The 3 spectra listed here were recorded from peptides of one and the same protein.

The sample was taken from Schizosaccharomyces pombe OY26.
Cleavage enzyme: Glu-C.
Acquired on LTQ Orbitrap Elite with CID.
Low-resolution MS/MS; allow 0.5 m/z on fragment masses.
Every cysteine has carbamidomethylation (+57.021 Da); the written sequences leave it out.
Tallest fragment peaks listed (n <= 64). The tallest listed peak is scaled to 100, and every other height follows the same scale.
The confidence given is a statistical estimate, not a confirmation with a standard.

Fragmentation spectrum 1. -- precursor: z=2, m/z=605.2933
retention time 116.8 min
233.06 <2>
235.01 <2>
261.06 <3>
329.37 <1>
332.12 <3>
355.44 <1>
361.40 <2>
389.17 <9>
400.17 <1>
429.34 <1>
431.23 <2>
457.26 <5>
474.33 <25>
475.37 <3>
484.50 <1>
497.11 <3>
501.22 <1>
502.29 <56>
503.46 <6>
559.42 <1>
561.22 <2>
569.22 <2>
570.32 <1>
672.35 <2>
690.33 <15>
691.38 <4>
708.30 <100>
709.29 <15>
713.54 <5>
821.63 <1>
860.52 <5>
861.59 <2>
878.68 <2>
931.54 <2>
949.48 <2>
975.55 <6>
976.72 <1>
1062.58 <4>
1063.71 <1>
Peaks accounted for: 235.01 = y2 +SE, 497.11 = y4 +FD, 708.30 = y6 +PN, 261.06 = b2 +FL, 389.17 = b4 +AG, 502.29 = b5 +L, 713.54 = b7 +PN, 860.52 = b8 +F, 975.55 = b9 +D, 690.33 = y6-H2O, 474.33 = a5, 503.46 = b5 isotope, 709.29 = y6 isotope, 861.59 = b8 isotope, 976.72 = b9 isotope
Call: FLAGLPNFDSE (99%)

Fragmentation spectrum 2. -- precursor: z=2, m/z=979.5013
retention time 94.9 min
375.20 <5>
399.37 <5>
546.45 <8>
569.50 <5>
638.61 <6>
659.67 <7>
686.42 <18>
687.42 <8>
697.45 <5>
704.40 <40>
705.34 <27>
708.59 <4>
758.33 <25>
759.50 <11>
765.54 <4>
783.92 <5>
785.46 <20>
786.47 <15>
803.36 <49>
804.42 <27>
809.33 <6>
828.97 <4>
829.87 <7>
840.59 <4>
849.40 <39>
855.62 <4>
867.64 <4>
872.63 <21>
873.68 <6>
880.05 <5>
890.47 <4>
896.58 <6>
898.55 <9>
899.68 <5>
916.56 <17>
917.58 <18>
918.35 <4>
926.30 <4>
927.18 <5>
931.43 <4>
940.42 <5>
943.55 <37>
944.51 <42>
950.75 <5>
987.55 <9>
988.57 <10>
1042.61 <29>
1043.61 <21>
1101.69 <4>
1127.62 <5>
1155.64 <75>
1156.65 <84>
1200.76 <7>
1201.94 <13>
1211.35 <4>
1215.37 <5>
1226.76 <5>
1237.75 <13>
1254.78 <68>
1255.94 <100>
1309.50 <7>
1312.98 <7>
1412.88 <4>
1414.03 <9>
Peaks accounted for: 375.20 = y4, 546.45 = y6 +GN, 704.40 = y8 +GT, 803.36 = y9 +V, 916.56 = y10 +I, 987.55 = y11 +A, 1200.76 = y13 +NV, 758.33 = b7, 872.63 = b8 +N, 1042.61 = b10 +VA, 1155.64 = b11 +I, 1254.78 = b12 +V, 1412.88 = b14 +GT, 686.42 = y8-H2O, 785.46 = y9-H2O, 898.55 = y10-H2O, 1237.75 = b12-NH3, 943.55 = a9, 1226.76 = a12, 759.50 = b7 isotope, 804.42 = y9 isotope, 873.68 = b8 isotope, 899.68 = y10-H2O isotope, 1043.61 = b10 isotope
Call: [+42.0106]-SASRTNVNVAIVGTGNIGGE (99%)

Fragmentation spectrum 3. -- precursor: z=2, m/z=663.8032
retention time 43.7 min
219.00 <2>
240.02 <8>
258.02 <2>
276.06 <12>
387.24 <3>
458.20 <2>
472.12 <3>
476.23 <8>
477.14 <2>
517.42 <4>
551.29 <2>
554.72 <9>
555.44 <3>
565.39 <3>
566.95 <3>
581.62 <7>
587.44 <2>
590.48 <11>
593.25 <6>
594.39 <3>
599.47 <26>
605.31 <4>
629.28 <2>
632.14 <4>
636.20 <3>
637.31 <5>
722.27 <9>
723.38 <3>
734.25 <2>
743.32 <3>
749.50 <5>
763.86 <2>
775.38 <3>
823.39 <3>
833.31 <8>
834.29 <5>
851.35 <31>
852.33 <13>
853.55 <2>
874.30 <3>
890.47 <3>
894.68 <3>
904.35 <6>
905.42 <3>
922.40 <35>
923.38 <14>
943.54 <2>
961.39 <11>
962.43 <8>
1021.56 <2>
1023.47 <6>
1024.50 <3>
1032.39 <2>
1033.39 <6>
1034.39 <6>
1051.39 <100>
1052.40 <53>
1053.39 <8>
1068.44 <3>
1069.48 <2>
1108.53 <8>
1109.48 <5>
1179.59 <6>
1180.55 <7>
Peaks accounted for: 276.06 = y2 +KE, 476.23 = y4 +AE, 605.31 = y5 +E, 734.25 = y6 +E, 890.47 = y7 +R, 1021.56 = y8 +M, 1108.53 = y9 +S, 554.72 = y9++, 219.00 = b2 +FA, 593.25 = b5 +SMR, 722.27 = b6 +E, 851.35 = b7 +E, 922.40 = b8 +A, 1051.39 = b9 +E, 387.24 = y3-H2O, 458.20 = y4-H2O, 833.31 = b7-H2O, 904.35 = b8-H2O, 1033.39 = b9-H2O, 823.39 = a7, 1023.47 = a9, 590.48 = y10++ or b10++, 477.14 = y4 isotope, 723.38 = b6 isotope, 852.33 = b7 isotope, 923.38 = b8 isotope, 1052.40 = b9 isotope, 1109.48 = y9 isotope
Call: FASMREEAEKE (99%)

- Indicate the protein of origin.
  Homoserine dehydrogenase (hom6, O94671).

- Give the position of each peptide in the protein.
  SASRTNVNVAIVGTGNIGGE (2-21), FLAGLPNFDSE (268-278), FASMREEAEKE (279-289).

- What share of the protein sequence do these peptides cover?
  42 of 376 residues covered (11%).